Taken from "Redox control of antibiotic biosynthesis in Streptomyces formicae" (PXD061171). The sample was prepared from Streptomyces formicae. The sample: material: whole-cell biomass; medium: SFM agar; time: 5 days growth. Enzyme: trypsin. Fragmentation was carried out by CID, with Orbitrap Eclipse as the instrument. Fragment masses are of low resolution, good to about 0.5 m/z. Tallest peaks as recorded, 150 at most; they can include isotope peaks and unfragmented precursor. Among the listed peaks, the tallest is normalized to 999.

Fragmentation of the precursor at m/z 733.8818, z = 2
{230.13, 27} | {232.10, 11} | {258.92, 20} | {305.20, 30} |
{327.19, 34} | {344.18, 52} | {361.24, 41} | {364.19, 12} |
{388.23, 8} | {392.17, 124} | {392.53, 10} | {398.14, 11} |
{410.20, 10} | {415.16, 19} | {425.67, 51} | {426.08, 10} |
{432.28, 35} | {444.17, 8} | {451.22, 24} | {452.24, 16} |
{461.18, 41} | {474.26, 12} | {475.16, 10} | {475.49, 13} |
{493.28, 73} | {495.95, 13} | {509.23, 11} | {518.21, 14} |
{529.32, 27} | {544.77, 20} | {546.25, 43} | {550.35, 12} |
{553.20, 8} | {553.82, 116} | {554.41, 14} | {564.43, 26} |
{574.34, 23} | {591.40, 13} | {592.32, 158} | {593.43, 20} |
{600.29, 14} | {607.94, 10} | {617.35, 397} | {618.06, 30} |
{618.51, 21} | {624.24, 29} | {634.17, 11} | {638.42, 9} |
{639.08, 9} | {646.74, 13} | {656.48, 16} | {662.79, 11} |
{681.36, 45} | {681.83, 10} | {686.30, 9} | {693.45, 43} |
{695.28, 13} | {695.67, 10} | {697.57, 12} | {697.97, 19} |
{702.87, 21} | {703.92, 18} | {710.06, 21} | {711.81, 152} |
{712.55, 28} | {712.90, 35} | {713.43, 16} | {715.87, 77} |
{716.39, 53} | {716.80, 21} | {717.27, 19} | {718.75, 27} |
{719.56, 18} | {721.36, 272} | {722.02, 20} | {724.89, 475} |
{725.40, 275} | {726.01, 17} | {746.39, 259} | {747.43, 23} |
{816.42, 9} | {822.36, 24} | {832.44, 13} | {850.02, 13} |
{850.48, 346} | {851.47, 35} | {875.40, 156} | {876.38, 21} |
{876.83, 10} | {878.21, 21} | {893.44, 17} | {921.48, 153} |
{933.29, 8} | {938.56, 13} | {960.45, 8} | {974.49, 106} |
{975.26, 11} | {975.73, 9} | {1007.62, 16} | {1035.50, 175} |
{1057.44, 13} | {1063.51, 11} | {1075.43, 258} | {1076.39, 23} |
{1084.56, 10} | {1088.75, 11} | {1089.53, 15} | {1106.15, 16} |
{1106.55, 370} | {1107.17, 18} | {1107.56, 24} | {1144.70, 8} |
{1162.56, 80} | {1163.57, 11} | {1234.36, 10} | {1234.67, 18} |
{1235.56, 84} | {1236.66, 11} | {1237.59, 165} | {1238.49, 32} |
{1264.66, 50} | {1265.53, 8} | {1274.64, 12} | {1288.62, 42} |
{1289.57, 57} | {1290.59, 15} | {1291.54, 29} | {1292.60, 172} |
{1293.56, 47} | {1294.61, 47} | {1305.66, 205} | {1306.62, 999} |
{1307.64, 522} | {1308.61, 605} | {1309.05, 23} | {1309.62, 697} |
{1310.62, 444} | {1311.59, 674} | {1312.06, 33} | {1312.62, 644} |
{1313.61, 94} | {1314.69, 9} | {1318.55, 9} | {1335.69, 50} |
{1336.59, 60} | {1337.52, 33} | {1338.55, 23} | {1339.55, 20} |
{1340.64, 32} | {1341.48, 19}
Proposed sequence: [+304.2071]-STVEEANAWR
How sure: 99%
Calculated monoisotopic mass: 1465.7486 Da; Mass error: +0.3 ppm; Explained intensity: 34%; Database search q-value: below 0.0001; Protein match: Putative thioesterase (KY5_7339, A0A291QLE5); Order taken from the database: none
Peak identities: y2-NH3 (344.18), y2 (361.24), b1 (392.17), y3 (432.28), b2 (493.28), y4 (546.25), a3 (564.43), b3-H2O (574.34), b3 (592.32), b3 13C (593.43), y5 (617.35), a4 (693.45), b4 (721.36), prec-H2O++ (724.89), y6 (746.39), y6 13C (747.43), b5 (850.48), b5 13C (851.47), y7 (875.40), y7 13C (876.38), b6 (921.48), y8 (974.49), b7 (1035.50), y9 (1075.43), y9 13C (1076.39), b8 (1106.55), a9 (1264.66), b9 (1292.60), b9 13C (1293.56)